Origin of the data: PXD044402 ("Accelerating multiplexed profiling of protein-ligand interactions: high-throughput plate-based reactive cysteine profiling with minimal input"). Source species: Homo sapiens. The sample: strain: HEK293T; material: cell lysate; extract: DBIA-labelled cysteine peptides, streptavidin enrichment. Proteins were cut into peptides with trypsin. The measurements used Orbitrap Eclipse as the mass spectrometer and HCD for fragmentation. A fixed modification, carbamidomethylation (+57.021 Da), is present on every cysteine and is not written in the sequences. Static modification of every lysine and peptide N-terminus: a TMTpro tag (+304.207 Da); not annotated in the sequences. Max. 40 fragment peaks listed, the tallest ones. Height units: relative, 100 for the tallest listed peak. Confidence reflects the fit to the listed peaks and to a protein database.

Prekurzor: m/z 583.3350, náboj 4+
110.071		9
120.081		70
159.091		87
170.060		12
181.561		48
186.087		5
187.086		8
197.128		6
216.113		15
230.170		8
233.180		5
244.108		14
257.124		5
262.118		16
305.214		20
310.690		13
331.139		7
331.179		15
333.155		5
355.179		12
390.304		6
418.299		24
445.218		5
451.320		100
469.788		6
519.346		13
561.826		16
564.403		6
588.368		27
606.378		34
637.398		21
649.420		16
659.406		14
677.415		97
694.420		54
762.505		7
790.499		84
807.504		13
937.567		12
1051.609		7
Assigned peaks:
451.320 → y1
637.398 → y2
694.420 → y3
807.504 → y4
418.299 → b1
519.346 → b2
606.378 → b3
677.415 → b4
790.499 → b5
937.567 → b6
1051.609 → b7
310.690 → y2-NH3++
588.368 → b3-H2O
659.406 → b4-H2O
390.304 → a1
649.420 → a4
762.505 → a5
186.087 → NA internal
216.113 → GW-CO internal
244.108 → GW internal
257.124 → NAA internal
262.118 → FN internal
331.139 → SGW internal
333.155 → FNA internal
120.081 → immonium F
159.091 → immonium W
305.214 → intact tag
Peptide candidates:
1) LTSALFNAASGWLGWK (0.99)
Elemental formula: C98[13C]14H170N22[15N]4O27
Precursor mass error: +1.2 ppm
Explained intensity: 83%
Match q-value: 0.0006
From protein: Rab3 GTPase-activating protein non-catalytic subunit (RAB3GAP2, Q9H2M9)
Residues: 338-353